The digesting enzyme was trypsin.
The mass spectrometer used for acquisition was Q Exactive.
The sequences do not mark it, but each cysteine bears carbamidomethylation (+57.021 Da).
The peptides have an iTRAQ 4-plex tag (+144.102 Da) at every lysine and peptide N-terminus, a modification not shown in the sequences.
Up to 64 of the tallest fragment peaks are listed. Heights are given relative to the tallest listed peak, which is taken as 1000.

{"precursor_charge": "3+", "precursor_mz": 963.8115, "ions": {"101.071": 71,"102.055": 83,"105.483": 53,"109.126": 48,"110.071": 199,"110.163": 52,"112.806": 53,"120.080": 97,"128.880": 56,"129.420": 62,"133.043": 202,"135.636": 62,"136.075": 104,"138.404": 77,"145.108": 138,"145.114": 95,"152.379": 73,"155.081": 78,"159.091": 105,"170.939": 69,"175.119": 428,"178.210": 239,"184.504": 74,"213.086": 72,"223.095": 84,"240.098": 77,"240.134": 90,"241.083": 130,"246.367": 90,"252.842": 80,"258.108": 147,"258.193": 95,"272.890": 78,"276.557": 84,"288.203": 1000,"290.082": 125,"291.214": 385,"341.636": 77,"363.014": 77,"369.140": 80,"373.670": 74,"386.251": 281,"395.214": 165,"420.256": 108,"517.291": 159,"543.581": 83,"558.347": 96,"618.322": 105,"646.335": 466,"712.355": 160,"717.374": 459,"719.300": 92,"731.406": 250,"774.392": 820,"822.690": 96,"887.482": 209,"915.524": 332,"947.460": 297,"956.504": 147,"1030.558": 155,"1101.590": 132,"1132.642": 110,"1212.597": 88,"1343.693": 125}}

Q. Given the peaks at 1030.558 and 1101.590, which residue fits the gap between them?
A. The difference is 71.032, which corresponds to alanine (A), residue mass 71.037.

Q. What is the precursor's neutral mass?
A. The neutral mass is 2888.413 Da, from (m/z − 1.00728) × 3.

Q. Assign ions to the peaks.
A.
mz,ion
175.119,y1 +R
288.203,y2 +I
618.322,y5 +QSD
731.406,y6 +L
915.524,y8 +AL
1030.558,y9 +D
1101.590,y10 +A
1343.693,y12 +NQ
258.193,b1 +L
386.251,b2 +Q
517.291,b3 +M
646.335,b4 +E
717.374,b5 +A
774.392,b6 +G
887.482,b7 +L
240.098,internal EQ-H2O
258.108,internal EQ
290.082,internal CE
101.071,imm. Q
102.055,imm. E
133.043,imm. C(cam)
145.108,intact tag

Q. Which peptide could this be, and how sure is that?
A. LQMEAGLCEEQLNQADALLQSDIR 99%